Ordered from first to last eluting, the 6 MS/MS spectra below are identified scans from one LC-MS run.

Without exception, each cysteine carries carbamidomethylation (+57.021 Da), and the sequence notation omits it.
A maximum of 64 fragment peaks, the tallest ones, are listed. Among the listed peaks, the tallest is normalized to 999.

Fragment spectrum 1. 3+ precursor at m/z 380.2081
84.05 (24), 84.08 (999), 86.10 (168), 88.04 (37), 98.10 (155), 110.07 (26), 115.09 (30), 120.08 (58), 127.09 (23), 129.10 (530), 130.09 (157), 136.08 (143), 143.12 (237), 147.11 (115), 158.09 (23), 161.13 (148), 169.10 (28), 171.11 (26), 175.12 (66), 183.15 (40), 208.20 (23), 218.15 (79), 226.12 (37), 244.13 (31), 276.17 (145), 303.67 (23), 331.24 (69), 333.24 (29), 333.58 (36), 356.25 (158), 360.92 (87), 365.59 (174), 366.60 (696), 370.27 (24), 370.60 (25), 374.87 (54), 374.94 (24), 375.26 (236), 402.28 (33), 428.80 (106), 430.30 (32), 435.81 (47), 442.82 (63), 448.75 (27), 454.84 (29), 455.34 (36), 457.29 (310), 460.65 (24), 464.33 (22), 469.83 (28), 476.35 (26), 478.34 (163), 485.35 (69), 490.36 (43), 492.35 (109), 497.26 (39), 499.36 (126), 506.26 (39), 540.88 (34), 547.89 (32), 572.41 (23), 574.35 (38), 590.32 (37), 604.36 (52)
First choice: KDGTYDKIAK (0.90)
Modifications: none
Elemental formula: C50H83N13O17
Cleavages seen: 4 of 9
Measured neutral mass: 1137.602 Da
Stretches of unproven order: K1-D2, G3-K7
Peak labels:
m/z 84.08: immonium K-NH3
m/z 129.10: y1-H2O
m/z 86.10: immonium L/I
m/z 130.09: y1-NH3
m/z 136.08: immonium Y
m/z 147.11: y1
m/z 218.15: y2
m/z 331.24: y3
m/z 88.04: immonium D
m/z 226.12: b2-H2O
m/z 244.13: b2

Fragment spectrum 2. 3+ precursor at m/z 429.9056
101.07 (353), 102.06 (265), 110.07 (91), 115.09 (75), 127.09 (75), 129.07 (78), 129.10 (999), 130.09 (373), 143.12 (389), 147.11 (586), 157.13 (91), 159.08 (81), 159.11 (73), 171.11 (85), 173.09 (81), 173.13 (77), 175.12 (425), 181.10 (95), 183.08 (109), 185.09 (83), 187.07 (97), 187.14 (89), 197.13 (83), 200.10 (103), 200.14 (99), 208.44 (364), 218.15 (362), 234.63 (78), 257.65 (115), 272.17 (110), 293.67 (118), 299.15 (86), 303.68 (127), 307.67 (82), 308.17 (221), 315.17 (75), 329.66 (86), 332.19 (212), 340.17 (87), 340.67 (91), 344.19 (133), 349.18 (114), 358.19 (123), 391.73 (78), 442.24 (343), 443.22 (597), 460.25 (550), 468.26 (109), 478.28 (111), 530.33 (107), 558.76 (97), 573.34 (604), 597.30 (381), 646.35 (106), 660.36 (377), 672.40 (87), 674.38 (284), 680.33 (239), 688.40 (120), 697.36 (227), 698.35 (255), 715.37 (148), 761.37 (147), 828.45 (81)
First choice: KRAEETLQNAK (0.99)
Modifications: none
Elemental formula: C53H94N18O19
Cleavages seen: 6 of 10
Measured neutral mass: 1286.695 Da
Stretches of unproven order: K1-E5
Peak labels:
m/z 129.10: y1-H2O
m/z 573.34: y5
m/z 443.22: y4-NH3
m/z 147.11: y1
m/z 460.25: y4
m/z 597.30: b5-NH3
m/z 130.09: y1-NH3
m/z 218.15: y2
m/z 101.07: immonium Q
m/z 442.24: y4-H2O
m/z 674.38: y6
m/z 102.06: immonium E
m/z 698.35: b6-NH3
m/z 697.36: b6-H2O
m/z 332.19: y3
m/z 715.37: b6
m/z 358.19: b6 2+
m/z 349.18: b6-H2O 2+
m/z 468.26: b4-NH3
m/z 200.14: y2-H2O
m/z 299.15: b5-NH3 2+
m/z 307.67: b5 2+
m/z 828.45: b7
m/z 234.63: b4-NH3 2+
m/z 315.17: y3-NH3

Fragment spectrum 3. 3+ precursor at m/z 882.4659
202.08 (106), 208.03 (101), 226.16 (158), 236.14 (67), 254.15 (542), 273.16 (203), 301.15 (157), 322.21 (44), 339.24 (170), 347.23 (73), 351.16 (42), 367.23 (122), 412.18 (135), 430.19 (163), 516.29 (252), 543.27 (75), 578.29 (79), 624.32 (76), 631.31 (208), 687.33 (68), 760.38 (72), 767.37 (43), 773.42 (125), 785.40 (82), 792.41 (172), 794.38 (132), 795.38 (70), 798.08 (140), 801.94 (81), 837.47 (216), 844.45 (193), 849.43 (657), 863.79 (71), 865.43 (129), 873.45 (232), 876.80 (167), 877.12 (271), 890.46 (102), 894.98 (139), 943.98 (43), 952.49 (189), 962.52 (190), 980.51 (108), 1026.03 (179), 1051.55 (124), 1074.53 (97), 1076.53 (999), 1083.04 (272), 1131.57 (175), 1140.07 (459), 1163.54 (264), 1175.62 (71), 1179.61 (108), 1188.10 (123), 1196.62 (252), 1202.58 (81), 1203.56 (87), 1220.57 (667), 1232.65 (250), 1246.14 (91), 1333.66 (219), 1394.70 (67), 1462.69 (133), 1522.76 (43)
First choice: GPVLNNFDDTKNKGINIGGASGETVK (0.90)
Modifications: none
Elemental formula: C113H185N33O40
Cleavages seen: 9 of 25
Measured neutral mass: 2644.376 Da
Stretches of unproven order: G1-P2, T10-E23, T24-K26
Peak labels:
m/z 1076.53: b22-H2O 2+
m/z 254.15: b3
m/z 1140.07: y22 2+
m/z 1083.04: y21 2+
m/z 1196.62: y23 2+
m/z 837.47: y17 2+
m/z 952.49: y19 2+
m/z 1026.03: y20 2+
m/z 1131.57: y22-NH3 2+
m/z 339.24: a4
m/z 226.16: a3
m/z 798.08: y23 3+
m/z 894.98: y18 2+
m/z 1188.10: y23-NH3 2+
m/z 367.23: b4
m/z 1074.53: y21-NH3 2+
m/z 1246.14: y24 2+
m/z 578.29: b6-NH3
m/z 347.23: y3
m/z 236.14: b3-H2O
m/z 943.98: y19-NH3 2+
Looks chimeric with: SGGVELGSPNAYDNNIR (2+, m/z 881.93): b3 202.08, b4 301.15, b5 430.19, y4 516.29, b6 543.27, y5 631.31, b8 687.33, y6 794.38, y10 1163.54, y11 1220.57, y12 1333.66, y13 1462.69

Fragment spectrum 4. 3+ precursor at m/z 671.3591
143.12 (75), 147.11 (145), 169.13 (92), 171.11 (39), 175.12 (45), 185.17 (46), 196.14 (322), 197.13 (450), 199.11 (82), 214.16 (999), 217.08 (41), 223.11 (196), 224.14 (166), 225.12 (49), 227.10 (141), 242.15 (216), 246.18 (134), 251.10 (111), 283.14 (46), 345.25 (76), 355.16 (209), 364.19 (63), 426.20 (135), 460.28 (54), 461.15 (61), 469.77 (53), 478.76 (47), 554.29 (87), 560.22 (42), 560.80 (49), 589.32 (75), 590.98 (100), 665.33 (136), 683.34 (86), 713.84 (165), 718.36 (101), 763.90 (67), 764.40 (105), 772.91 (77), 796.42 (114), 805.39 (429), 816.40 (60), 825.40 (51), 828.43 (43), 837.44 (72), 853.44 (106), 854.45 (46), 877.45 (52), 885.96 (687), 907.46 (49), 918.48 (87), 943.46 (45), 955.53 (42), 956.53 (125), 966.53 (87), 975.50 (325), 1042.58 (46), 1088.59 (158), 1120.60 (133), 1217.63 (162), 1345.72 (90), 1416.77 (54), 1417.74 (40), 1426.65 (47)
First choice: QIPEQAKELGISEDEVVK (0.99)
Modifications: none
Elemental formula: C87H146N22O32
Cleavages seen: 15 of 17
Measured neutral mass: 2011.055 Da
Stretches of unproven order: Q1-I2, D14-E15
Peak labels:
m/z 214.16: a2
m/z 885.96: y16 2+
m/z 805.39: y7
m/z 975.50: y9
m/z 242.15: b2
m/z 355.16: internal PEQ
m/z 224.14: b2-H2O
m/z 1217.63: y11
m/z 1088.59: y10
m/z 147.11: y1
m/z 227.10: internal PE
m/z 426.20: internal PEQA
m/z 246.18: y2
m/z 764.40: y14-NH3 2+
m/z 718.36: y6
m/z 590.98: y16 3+
m/z 1345.72: y12
m/z 918.48: y8
m/z 554.29: internal PEQAK
m/z 683.34: internal PEQAKE
m/z 199.11: internal PE-CO
m/z 772.91: y14 2+
m/z 345.25: y3
m/z 589.32: y5
m/z 143.12: internal LG-CO
m/z 837.44: y15 2+
m/z 461.15: internal SEDE
m/z 1416.77: y13
m/z 877.45: y16-NH3 2+
m/z 907.46: b8-NH3
m/z 225.12: b2-NH3
m/z 828.43: y15-H2O 2+
m/z 217.08: internal SE
m/z 171.11: internal LG

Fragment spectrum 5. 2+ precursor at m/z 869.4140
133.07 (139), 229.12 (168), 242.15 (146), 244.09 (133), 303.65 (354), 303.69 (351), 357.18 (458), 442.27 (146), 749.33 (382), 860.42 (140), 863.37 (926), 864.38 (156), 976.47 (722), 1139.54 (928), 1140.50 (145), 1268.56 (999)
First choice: LDAGIEYLNGMQNGSR (0.90)
Modifications: none
Elemental formula: C72H116N22O26S
Cleavages seen: 7 of 15
Measured neutral mass: 1736.813 Da
Stretches of unproven order: L1-D2, A3-G4, G10-R16
Peak labels:
m/z 1268.56: y11
m/z 1139.54: y10
m/z 863.37: y8
m/z 976.47: y9
m/z 357.18: b4
m/z 749.33: y7
m/z 229.12: b2
m/z 242.15: internal AGI
m/z 860.42: parent-H2O 2+
m/z 244.09: internal DAG

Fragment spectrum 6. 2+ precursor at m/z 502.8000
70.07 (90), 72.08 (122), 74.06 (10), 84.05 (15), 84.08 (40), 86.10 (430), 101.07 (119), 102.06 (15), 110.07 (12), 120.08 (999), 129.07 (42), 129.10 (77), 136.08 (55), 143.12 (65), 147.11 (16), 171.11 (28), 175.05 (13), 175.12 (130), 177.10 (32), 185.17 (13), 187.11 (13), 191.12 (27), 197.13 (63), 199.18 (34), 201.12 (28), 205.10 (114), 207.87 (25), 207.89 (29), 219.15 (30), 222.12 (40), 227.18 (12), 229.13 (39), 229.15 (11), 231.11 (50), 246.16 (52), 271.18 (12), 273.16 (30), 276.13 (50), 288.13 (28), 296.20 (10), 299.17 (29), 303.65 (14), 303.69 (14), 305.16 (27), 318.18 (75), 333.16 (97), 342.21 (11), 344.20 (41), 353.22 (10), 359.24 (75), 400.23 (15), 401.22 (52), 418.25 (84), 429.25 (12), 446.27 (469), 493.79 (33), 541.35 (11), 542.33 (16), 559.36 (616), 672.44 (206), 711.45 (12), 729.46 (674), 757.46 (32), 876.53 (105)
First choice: GAFGLLSIAR (0.99)
Modifications: none
Elemental formula: C46H77N13O12
Cleavages seen: 8 of 9
Measured neutral mass: 1003.585 Da
Stretches of unproven order: G1-A2
Peak labels:
m/z 120.08: immonium F
m/z 729.46: y7
m/z 559.36: y5
m/z 446.27: y4
m/z 86.10: immonium L/I
m/z 672.44: y6
m/z 175.12: y1
m/z 101.07: a2
m/z 205.10: internal FG
m/z 876.53: y8
m/z 333.16: b4
m/z 359.24: y3
m/z 318.18: internal FGL
m/z 143.12: internal GL-CO
m/z 246.16: y2
m/z 276.13: b3
m/z 129.07: b2
m/z 229.13: y2-NH3
m/z 199.18: internal LL-CO
m/z 493.79: parent-H2O 2+
m/z 177.10: internal FG-CO
m/z 171.11: internal GL
m/z 201.12: internal LS
m/z 305.16: a4
m/z 542.33: y5-NH3
m/z 271.18: y5-H2O 2+
m/z 711.45: y7-H2O
m/z 227.18: internal LL
m/z 429.25: y4-NH3
m/z 541.35: y5-H2O
m/z 342.21: y3-NH3

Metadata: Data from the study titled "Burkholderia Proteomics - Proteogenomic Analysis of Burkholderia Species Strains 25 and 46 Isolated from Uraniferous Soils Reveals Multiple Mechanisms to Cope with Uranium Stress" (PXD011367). This one is from Burkholderia sp. H5.7(2011). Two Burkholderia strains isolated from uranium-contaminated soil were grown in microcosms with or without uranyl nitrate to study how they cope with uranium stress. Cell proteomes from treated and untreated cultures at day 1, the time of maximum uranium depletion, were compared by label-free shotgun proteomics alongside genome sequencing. Cleaved with trypsin. Measured on Q Exactive.